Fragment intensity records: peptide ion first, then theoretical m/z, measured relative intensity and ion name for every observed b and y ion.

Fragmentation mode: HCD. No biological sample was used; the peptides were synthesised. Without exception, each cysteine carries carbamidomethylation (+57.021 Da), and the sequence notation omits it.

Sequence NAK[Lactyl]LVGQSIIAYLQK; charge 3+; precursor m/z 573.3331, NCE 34
735.4399 : 10000 [y6]
386.2034 : 8511 [b3]
622.3559 : 7388 [y5]
499.2875 : 4834 [b4]
598.3559 : 4585 [b5]
551.3188 : 3926 [y4]
388.2554 : 3005 [y3]
275.1714 : 2600 [y2]
935.5560 : 1843 [y8]
186.0873 : 1772 [b2]
147.1128 : 1735 [y1]
870.4680 : 1692 [b8]
848.5240 : 1422 [y7]
655.3774 : 1066 [b6]
783.4359 : 551 [b7]

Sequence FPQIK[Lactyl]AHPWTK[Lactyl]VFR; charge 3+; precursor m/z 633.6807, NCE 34
175.1190 : 10000 [y1]
1005.5516 : 6499 [y7]
503.2794 : 2512 [y7++]
763.9276 : 2219 [y11++]
722.4196 : 2089 [y5]
908.4988 : 1417 [y6]
707.3855 : 1242 [y10++]
827.9568 : 1009 [y12++]
245.1284 : 991 [b2]
1142.6106 : 895 [y8]
1213.6477 : 847 [y9]
876.4832 : 663 [y13++]
894.4832 : 579 [b7]
421.2558 : 569 [y3]
1413.7638 : 494 [y10]

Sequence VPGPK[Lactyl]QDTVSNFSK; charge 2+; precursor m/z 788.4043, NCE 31
738.8701 : 10000 [y13++]
661.8329 : 2551 [y11++]
234.1448 : 2505 [y2]
147.1128 : 1909 [y1]
1379.6802 : 1632 [y12]
197.1284 : 1368 [b2]
582.2882 : 1348 [y5]
690.3437 : 1114 [y12++]
897.4312 : 1099 [y8]
381.2133 : 948 [y3]
1025.4899 : 916 [y9]
782.4043 : 803 [y7]
495.2562 : 782 [y4]
681.3566 : 753 [y6]
448.2296 : 539 [b8++]
895.4520 : 538 [b8]
1195.5953 : 437 [b11]
551.3188 : 368 [b5]
1081.5524 : 361 [b10]
994.5204 : 336 [b9]
1225.6060 : 298 [y10]
541.2798 : 261 [b10++]
1476.7329 : 243 [y13]
598.3013 : 241 [b11++]
794.4043 : 239 [b7]
1322.6587 : 186 [y11]
351.2027 : 186 [b4]
613.3066 : 141 [y10++]
679.3774 : 115 [b6]
254.1499 : 103 [b3]
1429.6958 : 97 [b13]
1342.6637 : 73 [b12]